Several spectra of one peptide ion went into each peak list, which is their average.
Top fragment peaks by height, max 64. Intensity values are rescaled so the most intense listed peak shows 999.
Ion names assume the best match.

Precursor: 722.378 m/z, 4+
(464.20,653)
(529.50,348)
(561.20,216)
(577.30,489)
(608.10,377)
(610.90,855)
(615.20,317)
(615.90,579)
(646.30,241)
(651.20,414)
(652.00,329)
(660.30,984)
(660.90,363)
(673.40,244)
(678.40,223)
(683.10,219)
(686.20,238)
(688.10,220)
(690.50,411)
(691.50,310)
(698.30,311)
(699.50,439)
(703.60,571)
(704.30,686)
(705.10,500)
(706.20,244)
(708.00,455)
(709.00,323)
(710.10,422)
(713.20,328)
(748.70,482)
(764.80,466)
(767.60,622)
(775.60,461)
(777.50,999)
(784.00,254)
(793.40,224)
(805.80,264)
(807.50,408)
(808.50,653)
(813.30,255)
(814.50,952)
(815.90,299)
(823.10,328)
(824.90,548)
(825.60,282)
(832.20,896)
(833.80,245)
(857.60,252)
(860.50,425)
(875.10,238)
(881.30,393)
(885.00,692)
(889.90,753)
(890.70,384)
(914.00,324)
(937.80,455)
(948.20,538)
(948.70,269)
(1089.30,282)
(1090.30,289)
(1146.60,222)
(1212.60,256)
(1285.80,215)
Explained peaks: 464.20 is y4+, 577.30 is y5+, 690.50 is y6+, 777.50 is y7+, 833.80 is y15++, 561.20 is b9++, 610.90 is b10++, 660.30 is b11++, 767.60 is b13++, 824.90 is b14++, 948.20 is b16++, 1212.60 is b21++, 1285.80 is b22++, 673.40 is y6-NH3+, 815.90 is b14-H2O++, 1146.60 is b20-H2O++
Best match: TLNFNRPFMVVITDMDSQSILFVAK
Reliability: very strong, 99%
Modifications: none
Molecular formula: C131H208N32O37S2
From protein: Serine protease inhibitor A3L (Serpina3l, P05544)
Protein's organism: Rattus norvegicus

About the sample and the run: Sampled organism(s): Rattus norvegicus. Fragmentation was done with CID. Fragment m/z values are accurate only to about 0.5.